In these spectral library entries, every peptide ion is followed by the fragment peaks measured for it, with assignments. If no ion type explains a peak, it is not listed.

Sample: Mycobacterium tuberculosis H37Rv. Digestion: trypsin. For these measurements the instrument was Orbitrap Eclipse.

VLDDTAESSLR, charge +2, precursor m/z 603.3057
<p m="175.119" h="14"/> <y1>
<p m="185.165" h="55"/> <a2>
<p m="213.160" h="13"/> <b2>
<p m="229.119" h="3"/> <int. LD>
<p m="328.188" h="5"/> <b3>
<p m="332.109" h="4"/> <int. DDT>
<p m="344.146" h="4"/> <int. LDD>
<p m="462.267" h="14"/> <y4>
<p m="591.311" h="17"/> <y5>
<p m="662.347" h="22"/> <y6>
<p m="763.394" h="29"/> <y7>
<p m="860.405" h="4"/> <y8-H2O>
<p m="878.421" h="25"/> <y8>
<p m="975.442" h="10"/> <y9-H2O>
<p m="993.447" h="100"/> <y9>
<p m="1106.526" h="17"/> <y10>
Certainty: 99%

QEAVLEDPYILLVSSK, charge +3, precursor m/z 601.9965
<p m="129.102" h="6"/> <y1-H2O>
<p m="136.076" h="28"/> <immonium Y>
<p m="147.113" h="7"/> <y1>
<p m="199.181" h="10"/> <int. IL-CO>
<p m="227.176" h="13"/> <int. IL>
<p m="233.129" h="28"/> <int. PY-CO>
<p m="234.145" h="11"/> <y2>
<p m="243.134" h="6"/> <int. LE>
<p m="258.109" h="10"/> <b2>
<p m="261.124" h="20"/> <int. PY>
<p m="311.135" h="6"/> <b3-H2O>
<p m="312.120" h="8"/> <b3-NH3>
<p m="321.177" h="50"/> <y3>
<p m="329.146" h="21"/> <b3>
<p m="358.161" h="13"/> <int. LED>
<p m="374.208" h="9"/> <int. PYI>
<p m="376.151" h="8"/> <int. DPY>
<p m="410.204" h="15"/> <b4-H2O>
<p m="411.190" h="22"/> <b4-NH3>
<p m="420.247" h="40"/> <y4>
<p m="428.215" h="26"/> <b4>
<p m="487.293" h="6"/> <int. PYIL>
<p m="510.312" h="22"/> <y9²⁺>
<p m="524.275" h="11"/> <b5-NH3>
<p m="533.331" h="56"/> <y5>
<p m="541.300" h="15"/> <b5>
<p m="646.415" h="100"/> <y6>
<p m="670.342" h="11"/> <b6>
<p m="759.499" h="80"/> <y7>
<p m="767.359" h="31"/> <b7-H2O>
<p m="785.370" h="50"/> <b7>
<p m="882.420" h="8"/> <b8>
<p m="922.562" h="30"/> <y8>
<p m="1019.614" h="19"/> <y9>
<p m="1027.473" h="7"/> <b9-H2O>
<p m="1045.484" h="21"/> <b9>
Certainty: 99%

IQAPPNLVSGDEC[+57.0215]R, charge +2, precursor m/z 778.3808
<p m="141.102" h="4"/> <int. AP-CO>
<p m="169.097" h="2"/> <int. AP>
<p m="175.118" h="2"/> <y1>
<p m="212.103" h="3"/> <int. PN>
<p m="225.123" h="3"/> <b2-NH3>
<p m="242.150" h="19"/> <b2>
<p m="309.157" h="3"/> <int. PPN>
<p m="313.187" h="7"/> <b3>
<p m="335.149" h="4"/> <y2>
<p m="464.190" h="6"/> <y3>
<p m="521.311" h="2"/> <int. PPNLV>
<p m="573.763" h="7"/> <y10²⁺>
<p m="622.290" h="100"/> <y11²⁺>
<p m="636.246" h="3"/> <y5>
<p m="657.809" h="5"/> <y12²⁺>
<p m="723.272" h="15"/> <y6>
<p m="822.342" h="12"/> <y7>
<p m="935.424" h="4"/> <y8>
<p m="1049.466" h="3"/> <y9>
<p m="1146.516" h="23"/> <y10>
<p m="1243.573" h="31"/> <y11>
<p m="1314.613" h="20"/> <y12>
Certainty: 99%

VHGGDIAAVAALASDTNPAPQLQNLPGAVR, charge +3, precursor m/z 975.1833
<p m="175.119" h="18"/> <y1>
<p m="226.117" h="11"/> <int. PQ>
<p m="339.203" h="8"/> <int. PQL>
<p m="410.720" h="17"/> <b9²⁺>
<p m="446.240" h="21"/> <b10²⁺>
<p m="481.758" h="21"/> <b11²⁺>
<p m="499.300" h="66"/> <y5>
<p m="538.300" h="10"/> <b12²⁺>
<p m="573.814" h="8"/> <b13²⁺>
<p m="596.844" h="54"/> <y11²⁺>
<p m="650.331" h="12"/> <b7>
<p m="680.891" h="17"/> <y13²⁺>
<p m="721.371" h="21"/> <b8>
<p m="726.426" h="11"/> <y7>
<p m="820.430" h="27"/> <b9>
<p m="854.480" h="17"/> <y8>
<p m="891.467" h="24"/> <b10>
<p m="962.503" h="35"/> <b11>
<p m="967.571" h="12"/> <y9>
<p m="1008.516" h="9"/> <y20-NH3²⁺>
<p m="1075.597" h="27"/> <b12>
<p m="1146.628" h="12"/> <b13>
<p m="1192.681" h="100"/> <y11>
<p m="1360.774" h="39"/> <y13>
Certainty: 99%

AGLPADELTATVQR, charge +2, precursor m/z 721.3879
<p m="141.102" h="12"/> <int. PA-CO>
<p m="169.097" h="12"/> <int. PA>
<p m="175.118" h="13"/> <y1>
<p m="242.149" h="5"/> <b3>
<p m="284.124" h="22"/> <int. PAD>
<p m="303.177" h="6"/> <y2>
<p m="402.246" h="6"/> <y3>
<p m="413.167" h="20"/> <int. PADE>
<p m="503.294" h="18"/> <y4>
<p m="526.250" h="12"/> <int. PADEL>
<p m="574.331" h="27"/> <y5>
<p m="591.809" h="15"/> <y11-H2O²⁺>
<p m="600.815" h="100"/> <y11²⁺>
<p m="657.359" h="7"/> <y12²⁺>
<p m="675.379" h="67"/> <y6>
<p m="788.463" h="41"/> <y7>
<p m="917.507" h="28"/> <y8>
<p m="1032.531" h="58"/> <y9>
<p m="1103.569" h="36"/> <y10>
<p m="1200.621" h="62"/> <y11>
Certainty: 99%